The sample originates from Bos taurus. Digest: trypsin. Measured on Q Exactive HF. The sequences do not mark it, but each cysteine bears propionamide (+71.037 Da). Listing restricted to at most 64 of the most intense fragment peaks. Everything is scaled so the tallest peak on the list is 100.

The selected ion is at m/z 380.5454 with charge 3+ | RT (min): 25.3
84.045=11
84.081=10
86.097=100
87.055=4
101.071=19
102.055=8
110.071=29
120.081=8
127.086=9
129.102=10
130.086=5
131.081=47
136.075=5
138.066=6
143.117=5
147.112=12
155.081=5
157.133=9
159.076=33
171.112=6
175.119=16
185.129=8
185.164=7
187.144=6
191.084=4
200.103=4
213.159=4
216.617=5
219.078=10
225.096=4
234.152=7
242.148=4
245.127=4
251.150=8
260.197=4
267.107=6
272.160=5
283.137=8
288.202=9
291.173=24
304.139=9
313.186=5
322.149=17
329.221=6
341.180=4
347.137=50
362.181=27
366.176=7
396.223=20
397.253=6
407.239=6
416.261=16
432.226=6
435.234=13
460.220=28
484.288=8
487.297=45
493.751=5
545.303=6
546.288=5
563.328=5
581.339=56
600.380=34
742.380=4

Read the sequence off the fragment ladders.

For precursor m/z 380.5454 and charge 3+: neutral mass 1138.614 Da.

y ions: C-terminus first, starting mass water plus a proton (19.018):
y1 147.112: +128.094 = K
y2 260.197: +113.085 = L/I
y3 397.253: +137.056 = H
y4 484.288: +87.035 = S
y5 581.339: +97.051 = P
What is left from the last y ion to MH+: 558.28 = a gap, not read here

b ladder (N-terminus first), start = proton (1.007):
b2 219.078: +218.071 = a gap that may be A + M(+15.99), or M + S (this step gives no order)
b3 347.137: +128.059 = Q
b4 460.220: +113.083 = L/I

Between the cleavages of b 460.220 and y 581.339, by the precursor mass: 99.07 = V

Partial sequence: (218.071 Da)QLVPSHLK. L stands for leucine or isoleucine, which have the same mass.

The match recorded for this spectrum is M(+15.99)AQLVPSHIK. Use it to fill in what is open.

Gap 218.071 -> M(+15.99)A (218.073)
Peptide mass: 1138.617 Da (calculated).

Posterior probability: 99%
Fragment matches: 86.097 = Imm-L/I, 581.339 = y5, 347.137 = b3, 110.071 = Imm-H, 460.220 = b4, 291.173 = y5++, 396.223 = b4-CH4SO, 101.071 = Imm-Q, 322.149 = int PSH, 435.234 = int PSHI, 147.112 = y1, 84.045 = Imm-Q-NH3, 129.102 = y1-H2O, 219.078 = b2, 84.081 = Imm-K-NH3, 304.139 = int PSH-H2O, 484.288 = y4, 283.137 = b3-CH4SO, 397.253 = y3, 432.226 = a4, 313.186 = int AQL, 130.086 = y1-NH3, 563.328 = y5-H2O, 155.081 = b2-CH4SO, 260.197 = y2, 191.084 = a2